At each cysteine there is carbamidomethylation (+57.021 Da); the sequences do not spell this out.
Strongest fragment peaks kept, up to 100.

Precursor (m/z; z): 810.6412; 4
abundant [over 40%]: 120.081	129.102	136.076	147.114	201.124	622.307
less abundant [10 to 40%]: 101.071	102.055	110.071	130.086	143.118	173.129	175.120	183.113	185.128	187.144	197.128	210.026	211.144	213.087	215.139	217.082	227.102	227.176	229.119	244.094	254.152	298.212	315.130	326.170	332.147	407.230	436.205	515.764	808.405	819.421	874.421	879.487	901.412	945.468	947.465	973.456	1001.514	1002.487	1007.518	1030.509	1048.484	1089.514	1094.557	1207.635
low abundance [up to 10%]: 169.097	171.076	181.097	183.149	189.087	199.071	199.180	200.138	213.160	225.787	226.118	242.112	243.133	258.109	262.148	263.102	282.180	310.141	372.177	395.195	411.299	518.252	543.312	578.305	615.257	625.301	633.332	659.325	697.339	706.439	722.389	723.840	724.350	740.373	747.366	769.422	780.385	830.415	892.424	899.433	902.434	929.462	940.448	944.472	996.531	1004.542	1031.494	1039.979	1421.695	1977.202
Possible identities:
1. LSVKDFEQTLDTDSTLEDLSGHSVSVSSDK - 99%
PTMs: none
Monoisotopic mass: 3238.5365 Da
Explained intensity: 44%
Observed mass: 3238.536 Da
Fragment ions:
- 147.11: y1
- 436.21: y4
- 622.31: y6
- 808.41: y8
- 945.47: y9
- 1002.49: y10
- 1089.51: y11
- 659.33: y13(2+)
- 723.84: y14(2+)
- 780.39: y15(2+)
- 874.42: y17(2+)
- 1039.98: y20(2+)
- 201.12: b2
- 543.31: b5
- 819.42: b7
- 902.43: b25(3+)
- 129.10: y1-H2O
- 130.09: y1-NH3
- 332.15: y3-NH3
- 518.25: y5-NH3
- 973.46: y19-H2O(2+)
- 183.11: b2-H2O
- 282.18: b3-H2O
- 929.46: b8-H2O
- 1030.51: b9-H2O
- 1031.49: b9-NH3
- 515.76: b9-H2O(2+)
- 173.13: a2
- 101.07: immonium Q
- 102.06: immonium E
- 110.07: immonium H
- 120.08: immonium F

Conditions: The sample was obtained from Homo sapiens. Protease for the digest: trypsin. The peptide ions were fragmented by HCD.